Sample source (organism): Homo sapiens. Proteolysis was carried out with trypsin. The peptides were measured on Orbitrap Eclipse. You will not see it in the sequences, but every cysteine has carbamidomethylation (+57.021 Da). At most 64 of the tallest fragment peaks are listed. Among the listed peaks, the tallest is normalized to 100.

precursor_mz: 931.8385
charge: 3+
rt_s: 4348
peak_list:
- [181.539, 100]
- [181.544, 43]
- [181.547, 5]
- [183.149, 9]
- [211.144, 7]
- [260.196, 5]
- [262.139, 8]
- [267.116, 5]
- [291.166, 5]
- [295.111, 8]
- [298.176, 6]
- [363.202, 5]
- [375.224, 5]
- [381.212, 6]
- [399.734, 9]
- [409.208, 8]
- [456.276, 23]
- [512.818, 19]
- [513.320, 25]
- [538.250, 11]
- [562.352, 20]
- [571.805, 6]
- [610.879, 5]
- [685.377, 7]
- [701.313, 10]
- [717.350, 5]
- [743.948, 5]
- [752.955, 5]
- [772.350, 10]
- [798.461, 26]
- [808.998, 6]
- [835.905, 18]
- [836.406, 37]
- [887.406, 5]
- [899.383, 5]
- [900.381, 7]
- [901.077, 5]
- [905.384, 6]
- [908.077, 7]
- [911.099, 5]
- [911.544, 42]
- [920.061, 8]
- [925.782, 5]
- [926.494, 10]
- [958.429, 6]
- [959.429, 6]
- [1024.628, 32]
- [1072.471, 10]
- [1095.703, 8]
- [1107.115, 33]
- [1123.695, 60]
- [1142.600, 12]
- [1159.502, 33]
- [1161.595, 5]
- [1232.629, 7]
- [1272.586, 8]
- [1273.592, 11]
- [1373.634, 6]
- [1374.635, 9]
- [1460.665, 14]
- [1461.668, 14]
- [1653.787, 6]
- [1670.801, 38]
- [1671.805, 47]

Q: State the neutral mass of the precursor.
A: First m/z − 1.00728, then × 3: 2792.494 Da.

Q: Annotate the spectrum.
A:
m/z 262.139: y2
m/z 409.208: y3
m/z 538.250: y4
m/z 701.313: y5
m/z 772.350: y6
m/z 958.429: y7
m/z 1072.471: y8
m/z 1159.502: y9
m/z 1272.586: y10
m/z 1373.634: y11
m/z 1460.665: y12
m/z 1670.801: y14
m/z 835.905: y14++
m/z 685.377: b6
m/z 798.461: b7
m/z 399.734: b7++
m/z 911.544: b8
m/z 456.276: b8++
m/z 1024.628: b9
m/z 512.818: b9++
m/z 1123.695: b10
m/z 562.352: b10++
m/z 610.879: b11++
m/z 1653.787: y14-NH3
m/z 808.998: b15-H2O++
m/z 1095.703: a10
m/z 183.149: internal PL-CO
m/z 211.144: internal PL
m/z 298.176: internal PLS
m/z 959.429: y7 13C
m/z 1273.592: y10 13C
m/z 1374.635: y11 13C
m/z 1461.668: y12 13C
m/z 1671.805: y14 13C

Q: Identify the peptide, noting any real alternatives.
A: RINGPFLIIVPLSTLSNWAYEFDK (99%)

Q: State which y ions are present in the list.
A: y2, y3, y4, y5, y6, y7, y8, y9, y10, y11, y12 and y14.